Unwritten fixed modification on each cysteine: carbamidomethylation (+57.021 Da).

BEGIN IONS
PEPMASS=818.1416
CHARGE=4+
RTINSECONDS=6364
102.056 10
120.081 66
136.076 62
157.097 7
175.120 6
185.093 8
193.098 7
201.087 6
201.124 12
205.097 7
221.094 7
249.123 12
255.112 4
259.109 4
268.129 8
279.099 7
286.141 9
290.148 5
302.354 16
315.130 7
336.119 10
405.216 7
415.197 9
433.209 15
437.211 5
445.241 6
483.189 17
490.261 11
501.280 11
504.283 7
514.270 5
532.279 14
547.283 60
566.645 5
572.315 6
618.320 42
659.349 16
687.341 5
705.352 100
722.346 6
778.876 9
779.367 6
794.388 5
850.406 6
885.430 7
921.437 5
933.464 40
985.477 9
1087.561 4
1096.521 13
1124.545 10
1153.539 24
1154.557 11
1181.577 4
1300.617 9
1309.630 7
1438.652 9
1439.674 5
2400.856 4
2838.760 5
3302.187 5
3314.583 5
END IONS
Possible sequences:
#1 SPTFVGDLTMAHEGIVGGAEFGYDISAGSIS[Formyl]R (confidence 80%)
#2 SPTFVGDLTMAHEGIVGGAEFGYDISAGS[Formyl]ISR (confidence 5%)
These differ only in where the modification sits.
Protein match: Non-selective voltage-gated ion channel 1 (POR1, P04840); Residues: 133-164
Peak labels for the leading candidate: 705.35 [y7] | 120.08 [imm(F)] | 136.08 [imm(Y)] | 547.28 [y5] | 618.32 [y6] | 933.46 [y9] | 1153.54 [y11] | 483.19 [internal FGYD] | 433.21 [b4] | 532.28 [b5] | 1096.52 [y10] | 249.12 [internal TF] | 201.12 [internal IS] | 490.26 [y4] | 336.12 [internal GYD] | 102.06 [imm(E)] | 286.14 [b3] | 415.20 [b4-H2O] | 778.88 [b15++] | 985.48 [b20++] | 1300.62 [y12] | 268.13 [b3-H2O] | 185.09 [b2] | 221.09 [internal GY] | 504.28 [a5] | 315.13 [internal GGAE] | 405.22 [a4] | 205.10 [internal FG] | 193.10 [internal GY-CO] | 157.10 [a2] | 885.43 [b18++] | 279.10 [internal YD] | 779.37 [y15++] | 175.12 [y1] | 201.09 [internal AE] | 722.35 [b14++] | 514.27 [b5-H2O] | 687.34 [y7-H2O] | 290.15 [y2]

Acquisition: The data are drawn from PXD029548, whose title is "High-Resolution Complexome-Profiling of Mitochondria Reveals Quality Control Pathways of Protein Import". The sample comes from Saccharomyces cerevisiae. The sample: material: isolated mitochondria; extract: digitonin-solubilised protein complexes, blue native gel slice; fraction: gel slice 113. The proteins underwent trypsin digestion. Spectrometer: Orbitrap Exploris 480.